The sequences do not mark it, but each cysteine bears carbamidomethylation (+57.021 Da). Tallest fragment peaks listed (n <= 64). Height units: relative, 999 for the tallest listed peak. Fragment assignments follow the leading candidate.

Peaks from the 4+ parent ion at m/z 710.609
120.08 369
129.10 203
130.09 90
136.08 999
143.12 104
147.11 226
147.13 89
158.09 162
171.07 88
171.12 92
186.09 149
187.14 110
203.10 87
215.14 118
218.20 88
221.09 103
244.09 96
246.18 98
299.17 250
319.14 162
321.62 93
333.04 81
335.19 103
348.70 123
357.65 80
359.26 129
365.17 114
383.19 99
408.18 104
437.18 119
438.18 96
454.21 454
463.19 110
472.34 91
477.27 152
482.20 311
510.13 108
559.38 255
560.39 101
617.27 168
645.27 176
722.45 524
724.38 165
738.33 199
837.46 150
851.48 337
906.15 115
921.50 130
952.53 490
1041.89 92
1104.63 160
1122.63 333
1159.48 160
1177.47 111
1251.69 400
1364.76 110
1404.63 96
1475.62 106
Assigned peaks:
ion	m/z
y(1)	147.11
y(2)	246.18
y(3)	359.26
y(4)	472.34
y(5)	559.38
y(6)	722.45
y(7)	851.48
y(8)	952.53
y(10)	1122.63
y(11)	1251.69
y(12)	1364.76
b(2)	221.09
b(5)	482.20
b(6)	645.27
b(11)	1177.47
b(13)	1404.63
b(14)	1475.62
y(1)-H2O	129.10
y(1)-NH3	130.09
y(10)-H2O	1104.63
b(11)-H2O	1159.48
a(5)	454.21
a(6)	617.27
internal NA-CO	158.09
internal NA	186.09
internal TI-CO	187.14
internal TI	215.14
internal QD	244.09
internal INA	299.17
internal GGGF	319.14
internal YSLL	477.27
F immonium	120.08
Y immonium	136.08
Best candidate: YGGGFYSTQDTINAIEGLTEYSLLVK
P(correct): 0.99
Theoretical neutral mass: 2838.3964 Da; Backbone bonds with an ion: 16 of 25; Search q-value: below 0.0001; Species: Homo sapiens; Order taken from the database: Y1-G2, G3-F5, S7-T11, I12-N13, G17-L18

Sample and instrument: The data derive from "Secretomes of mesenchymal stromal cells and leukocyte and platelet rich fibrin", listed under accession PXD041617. Organism of origin: Homo sapiens. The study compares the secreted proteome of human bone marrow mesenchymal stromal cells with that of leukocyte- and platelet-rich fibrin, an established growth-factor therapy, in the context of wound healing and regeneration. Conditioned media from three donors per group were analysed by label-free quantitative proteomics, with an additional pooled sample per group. The digesting enzyme was trypsin. Instrument: LTQ Orbitrap Elite, HCD.